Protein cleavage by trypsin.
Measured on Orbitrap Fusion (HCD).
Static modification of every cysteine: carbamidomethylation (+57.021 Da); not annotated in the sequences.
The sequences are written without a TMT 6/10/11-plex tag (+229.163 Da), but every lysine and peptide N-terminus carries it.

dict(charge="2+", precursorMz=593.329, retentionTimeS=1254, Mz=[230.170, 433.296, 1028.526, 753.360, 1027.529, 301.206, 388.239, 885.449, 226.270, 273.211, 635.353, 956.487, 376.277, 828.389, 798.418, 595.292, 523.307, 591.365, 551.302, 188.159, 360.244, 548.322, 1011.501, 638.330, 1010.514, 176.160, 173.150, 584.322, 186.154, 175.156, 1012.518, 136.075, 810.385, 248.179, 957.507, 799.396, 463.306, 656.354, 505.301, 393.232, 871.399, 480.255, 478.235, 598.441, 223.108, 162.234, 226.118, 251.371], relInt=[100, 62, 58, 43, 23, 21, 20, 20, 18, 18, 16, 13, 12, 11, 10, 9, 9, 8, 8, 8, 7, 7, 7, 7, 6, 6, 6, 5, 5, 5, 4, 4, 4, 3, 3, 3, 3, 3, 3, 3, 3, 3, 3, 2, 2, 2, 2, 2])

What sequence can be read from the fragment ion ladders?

The uncharged mass of the precursor at m/z 593.329 (2+) is 1184.643 Da.

From the C-terminus, the y series, with water plus one proton (19.018) as its origin:
y1 376.277: +357.259 = K(+229.16)
y2 433.296: +57.019 = G
y3 548.322: +115.026 = D
y4 635.353: +87.031 = S
y5 798.418: +163.065 = Y
y6 885.449: +87.031 = S
Subtracting the last y ion from MH+: 300.20 = A with the terminal +229.16

Reading the b ions from the N-terminus, with a proton (1.007) as the start:
b1 301.206: +300.199 = A with the terminal +229.16
b2 388.239: +87.033 = S
b3 551.302: +163.063 = Y
b4 638.330: +87.028 = S
b5 753.360: +115.030 = D
b6 810.385: +57.025 = G
Interval from the last b ion to the full peptide (MH+ less H2O): 357.26 = K(+229.16)

The peptide ASYSDGK is the match, with a theoretical mass of 1184.644 Da.

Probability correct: 99%
Ions assigned: 376.277: y1; 433.296: y2; 548.322: y3; 635.353: y4; 798.418: y5; 885.449: y6; 301.206: b1; 388.239: b2; 551.302: b3; 638.330: b4; 753.360: b5; 810.385: b6; 273.211: a1; 360.244: a2; 523.307: a3; 584.322: p-H2O++; 136.075: Y immonium; 230.170: cleaved tag